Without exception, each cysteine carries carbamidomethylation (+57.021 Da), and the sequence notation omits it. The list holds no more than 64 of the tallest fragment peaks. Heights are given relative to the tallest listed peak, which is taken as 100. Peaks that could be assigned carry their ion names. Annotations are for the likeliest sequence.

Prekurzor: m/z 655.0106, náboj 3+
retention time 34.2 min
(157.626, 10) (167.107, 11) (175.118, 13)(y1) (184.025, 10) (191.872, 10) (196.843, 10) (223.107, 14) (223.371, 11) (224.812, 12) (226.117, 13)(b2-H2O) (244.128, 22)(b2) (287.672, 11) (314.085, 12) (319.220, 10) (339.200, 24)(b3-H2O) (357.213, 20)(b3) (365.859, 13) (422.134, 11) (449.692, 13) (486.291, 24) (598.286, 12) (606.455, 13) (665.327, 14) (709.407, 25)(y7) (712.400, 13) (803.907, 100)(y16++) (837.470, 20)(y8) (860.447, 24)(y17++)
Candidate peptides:
- DKLPGVAENAMQGGLHVAR	fairly high, 90%
PTMs: none; Formula: C83H139N27O26S; Monoisotopic mass: 1962.0105 Da; Error: -0.3 ppm; Explained intensity: 53%; Bonds covered: 5 of 18; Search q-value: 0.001; Neutral mass: 1962.010 Da

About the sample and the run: Origin (species): Mycolicibacterium smegmatis. Enzyme used for proteolysis: trypsin. Instrument: Orbitrap Fusion Lumos, HCD.